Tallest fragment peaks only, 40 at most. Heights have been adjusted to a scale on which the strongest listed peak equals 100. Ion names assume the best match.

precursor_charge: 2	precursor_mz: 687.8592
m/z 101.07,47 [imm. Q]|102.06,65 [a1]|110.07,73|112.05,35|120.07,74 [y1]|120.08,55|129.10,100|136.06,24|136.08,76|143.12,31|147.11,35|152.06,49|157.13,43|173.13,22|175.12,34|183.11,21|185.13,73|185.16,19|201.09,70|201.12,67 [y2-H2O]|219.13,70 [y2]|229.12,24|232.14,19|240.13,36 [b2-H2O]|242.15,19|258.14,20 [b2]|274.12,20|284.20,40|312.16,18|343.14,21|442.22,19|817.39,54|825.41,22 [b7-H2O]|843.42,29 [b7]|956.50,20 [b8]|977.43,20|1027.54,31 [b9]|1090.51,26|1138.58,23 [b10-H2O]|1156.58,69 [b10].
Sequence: EKESLQQLAEVT 99%
Modifications: none; Backbone bonds with an ion: 6 of 11; Species: Mus musculus; Peptide ends: one end was not made by the enzyme; Stretches of unproven order: E1-K2, E3-Q7

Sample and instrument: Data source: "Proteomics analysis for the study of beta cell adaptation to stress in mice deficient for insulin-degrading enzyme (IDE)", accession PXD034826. The sample was taken from Mus musculus. Experimental condition: strain: NOD; material: pancreatic islets. Proteins were proteolysed with trypsin. The spectra were recorded on timsTOF. Fragment peaks have been charge-reduced to 1+ wherever their charge could be determined.